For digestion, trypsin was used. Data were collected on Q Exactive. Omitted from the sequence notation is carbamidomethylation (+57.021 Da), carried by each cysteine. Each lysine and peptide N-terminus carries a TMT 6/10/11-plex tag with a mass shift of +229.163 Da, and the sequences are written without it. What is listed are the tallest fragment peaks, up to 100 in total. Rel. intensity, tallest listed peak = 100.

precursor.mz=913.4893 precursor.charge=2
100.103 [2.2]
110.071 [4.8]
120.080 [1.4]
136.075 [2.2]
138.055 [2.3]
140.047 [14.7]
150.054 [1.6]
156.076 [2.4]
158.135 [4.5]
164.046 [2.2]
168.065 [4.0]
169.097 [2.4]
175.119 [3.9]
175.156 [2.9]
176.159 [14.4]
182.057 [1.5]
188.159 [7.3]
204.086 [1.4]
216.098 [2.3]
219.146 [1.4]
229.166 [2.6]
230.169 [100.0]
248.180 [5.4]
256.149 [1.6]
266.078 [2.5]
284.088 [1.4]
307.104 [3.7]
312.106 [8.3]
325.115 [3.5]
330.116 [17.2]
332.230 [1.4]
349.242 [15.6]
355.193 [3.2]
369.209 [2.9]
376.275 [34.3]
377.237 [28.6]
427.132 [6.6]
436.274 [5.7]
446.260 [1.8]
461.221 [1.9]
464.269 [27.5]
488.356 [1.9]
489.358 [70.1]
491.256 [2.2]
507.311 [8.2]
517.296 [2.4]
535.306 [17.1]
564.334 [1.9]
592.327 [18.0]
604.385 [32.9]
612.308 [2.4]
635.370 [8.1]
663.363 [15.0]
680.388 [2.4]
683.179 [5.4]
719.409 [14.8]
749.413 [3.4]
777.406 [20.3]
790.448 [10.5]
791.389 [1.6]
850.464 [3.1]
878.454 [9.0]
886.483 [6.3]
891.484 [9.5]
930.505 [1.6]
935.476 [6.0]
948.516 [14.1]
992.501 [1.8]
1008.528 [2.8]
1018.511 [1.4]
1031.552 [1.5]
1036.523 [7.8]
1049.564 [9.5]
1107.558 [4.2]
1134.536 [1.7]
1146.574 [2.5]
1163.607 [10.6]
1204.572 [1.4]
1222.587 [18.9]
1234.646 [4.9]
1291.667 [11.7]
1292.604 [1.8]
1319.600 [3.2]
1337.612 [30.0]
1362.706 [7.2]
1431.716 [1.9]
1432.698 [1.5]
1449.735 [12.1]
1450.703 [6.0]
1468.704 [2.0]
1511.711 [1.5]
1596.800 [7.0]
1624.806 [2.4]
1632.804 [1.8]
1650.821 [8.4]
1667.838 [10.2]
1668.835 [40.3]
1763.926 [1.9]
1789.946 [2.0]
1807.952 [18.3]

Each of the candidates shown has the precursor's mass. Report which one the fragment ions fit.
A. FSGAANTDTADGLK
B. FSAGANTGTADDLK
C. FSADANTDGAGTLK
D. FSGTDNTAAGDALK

FSAGANTGTADDLK, candidate B. Matching b and y ions: 16 for A, 25 for B, 10 for C and 8 for D.

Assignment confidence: 0.99
Assigned peaks: imm. F (120.080); int(NT) (216.098); tag ion (230.169); a1 (349.242); y1 (376.275); b1 (377.237); a2 (436.274); b2-H2O (446.260); b2 (464.269); y2 (489.358); a3 (507.311); b3-H2O (517.296); b3 (535.306); a4 (564.334); b4 (592.327); y3 (604.385); a5 (635.370); b5 (663.363); y4 (719.409); a6 (749.413); b6 (777.406); y5 (790.448); a7 (850.464); b7 (878.454); y7-H2O (930.505); b8 (935.476); y7 (948.516); a9 (1008.528); b9-H2O (1018.511); y8-H2O (1031.552); b9 (1036.523); y8 (1049.564); b10 (1107.558); y9-NH3 (1146.574); y9 (1163.607); b11-H2O (1204.572); b11 (1222.587); y10 (1234.646); y11 (1291.667); b12-H2O (1319.600); b12 (1337.612); y12 (1362.706); y13-H2O (1431.716); b13-H2O (1432.698); y13 (1449.735); b13 (1450.703)